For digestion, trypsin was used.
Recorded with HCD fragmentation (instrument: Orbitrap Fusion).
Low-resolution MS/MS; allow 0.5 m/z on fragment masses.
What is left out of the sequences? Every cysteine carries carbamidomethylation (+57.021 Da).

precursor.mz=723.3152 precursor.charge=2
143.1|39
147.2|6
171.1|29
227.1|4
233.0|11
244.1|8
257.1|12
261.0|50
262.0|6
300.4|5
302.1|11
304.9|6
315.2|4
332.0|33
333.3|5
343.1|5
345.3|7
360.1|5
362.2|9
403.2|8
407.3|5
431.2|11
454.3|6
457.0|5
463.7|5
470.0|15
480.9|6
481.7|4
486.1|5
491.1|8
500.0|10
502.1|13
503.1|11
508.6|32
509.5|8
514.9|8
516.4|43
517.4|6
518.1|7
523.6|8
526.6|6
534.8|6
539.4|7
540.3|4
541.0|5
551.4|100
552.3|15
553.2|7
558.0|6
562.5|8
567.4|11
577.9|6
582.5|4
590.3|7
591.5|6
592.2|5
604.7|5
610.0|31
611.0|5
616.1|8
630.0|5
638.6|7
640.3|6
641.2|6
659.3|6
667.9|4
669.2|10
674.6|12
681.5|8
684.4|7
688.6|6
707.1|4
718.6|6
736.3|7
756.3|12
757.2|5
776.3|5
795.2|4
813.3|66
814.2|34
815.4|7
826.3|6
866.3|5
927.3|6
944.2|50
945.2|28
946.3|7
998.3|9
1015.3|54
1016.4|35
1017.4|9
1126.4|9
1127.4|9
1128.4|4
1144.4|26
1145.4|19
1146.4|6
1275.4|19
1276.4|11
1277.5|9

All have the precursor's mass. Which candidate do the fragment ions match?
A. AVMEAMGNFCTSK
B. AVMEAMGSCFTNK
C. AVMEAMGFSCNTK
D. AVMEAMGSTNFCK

B = AVMEAMGSCFTNK. Compare the matched b and y ions: 14 for A, 18 for B, 15 for C and 16 for D.

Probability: 0.99
Peak identities: 143.1 is a2; 147.2 is y1; 171.1 is b2; 244.1 is y2-NH3; 261.0 is y2; 302.1 is b3; 362.2 is y3; 403.2 is a4; 431.2 is b4; 502.1 is b5; 508.6 is y9 2+; 669.2 is y5; 756.3 is y6; 757.2 is y6 iso1; 795.2 is y7-H2O; 813.3 is y7; 814.2 is y7 iso1; 927.3 is y8-NH3; 944.2 is y8; 945.2 is y8 iso1; 998.3 is y9-NH3; 1015.3 is y9; 1016.4 is y9 iso1; 1126.4 is y10-H2O; 1144.4 is y10; 1145.4 is y10 iso1; 1275.4 is y11; 1276.4 is y11 iso1